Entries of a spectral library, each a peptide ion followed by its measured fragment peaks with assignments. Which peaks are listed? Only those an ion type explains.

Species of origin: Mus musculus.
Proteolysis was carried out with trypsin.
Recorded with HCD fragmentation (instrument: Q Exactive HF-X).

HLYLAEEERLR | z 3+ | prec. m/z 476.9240
110.07 ... 1000 imm H
136.08 ... 301 imm Y
175.12 ... 459 y1
223.16 ... 514 a2
251.15 ... 326 b2
287.18 ... 147 y4(2+)
351.70 ... 74 y5(2+)
396.20 ... 76 b3-H2O
508.28 ... 128 y8(2+)
589.81 ... 802 y9(2+)
646.35 ... 522 y10(2+)
685.36 ... 42 y5-NH3
885.44 ... 78 y7-NH3
902.48 ... 38 y7
998.54 ... 34 y8-NH3
Probability: 99%

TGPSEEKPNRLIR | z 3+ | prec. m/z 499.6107
159.08 ... 266 b2
175.12 ... 473 y1
384.75 ... 56 y6(2+)
446.92 ... 723 y11(3+)
465.93 ... 316 y12(3+)
513.32 ... 222 y8(2+)
577.84 ... 308 y9(2+)
621.35 ... 1000 y10(2+)
669.88 ... 561 y11(2+)
698.39 ... 374 y12(2+)
Probability: 99%

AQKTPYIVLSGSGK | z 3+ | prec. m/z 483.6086
129.10 ... 1000 y1-H2O
136.08 ... 786 imm Y
204.13 ... 231 y2
348.19 ... 307 y4
429.25 ... 126 b4
435.22 ... 847 y5
548.30 ... 760 y6
647.37 ... 502 y7
671.35 ... 106 b6-H2O
689.36 ... 298 b6
760.46 ... 138 y8
784.44 ... 116 b7-H2O
802.45 ... 182 b7
901.51 ... 55 b8
1020.57 ... 31 y10
Probability: 99%

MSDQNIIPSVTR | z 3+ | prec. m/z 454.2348
175.12 ... 446 y1
462.16 ... 59 b4
462.27 ... 96 y4
559.32 ... 1000 y5
576.21 ... 158 b5
689.29 ... 94 b6
Probability: 99%

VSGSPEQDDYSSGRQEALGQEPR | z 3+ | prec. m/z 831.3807
175.12 ... 51 y1
185.09 ... 22 int(SP)
187.11 ... 199 b2
199.11 ... 71 int(PE-CO)
226.12 ... 126 b3-H2O
227.10 ... 106 int(PE)
232.09 ... 75 int(SGS)
244.13 ... 64 b3
272.17 ... 268 y2
303.17 ... 60 a4
313.15 ... 78 b4-H2O
331.16 ... 116 b4
355.16 ... 64 int(PEQ)
428.21 ... 11 b5
470.19 ... 47 int(PEQD)
529.27 ... 12 y4
585.21 ... 39 int(PEQDD)
620.82 ... 26 y11(2+)
664.34 ... 50 y12(2+)
699.38 ... 36 y6
707.86 ... 105 y13(2+)
789.39 ... 259 y14(2+)
846.90 ... 204 y15(2+)
904.41 ... 274 y16(2+)
968.44 ... 345 y17(2+)
1032.97 ... 213 y18(2+)
1081.49 ... 1000 y19(2+)
1153.53 ... 282 y21(2+)
1197.04 ... 195 y22(2+)
Probability: 99%